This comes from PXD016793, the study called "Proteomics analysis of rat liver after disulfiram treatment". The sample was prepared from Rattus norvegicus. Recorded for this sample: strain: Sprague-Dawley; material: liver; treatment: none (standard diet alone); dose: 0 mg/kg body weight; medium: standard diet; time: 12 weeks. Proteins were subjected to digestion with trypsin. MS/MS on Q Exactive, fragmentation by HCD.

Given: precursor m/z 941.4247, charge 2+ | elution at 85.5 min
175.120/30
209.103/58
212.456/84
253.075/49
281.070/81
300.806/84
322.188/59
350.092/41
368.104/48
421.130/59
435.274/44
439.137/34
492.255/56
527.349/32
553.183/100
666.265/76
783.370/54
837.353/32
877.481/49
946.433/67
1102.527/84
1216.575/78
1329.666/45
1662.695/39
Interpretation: C[Pyro-carbamidomethyl]HSANLNGVYYQGPYR
Est. probability: 0.75
Competing matches: anything else - 0.25
Neutral mass: 1880.835 Da
Interpreted peaks:
mz,ion
553.18,b5
1102.53,y9
281.07,b2
1216.58,y10
666.27,b6
946.43,y7
421.13,b4-H2O
492.26,y4
783.37,y6
253.08,a2
368.10,b3
1329.67,y11
350.09,b3-H2O
439.14,b4
175.12,y1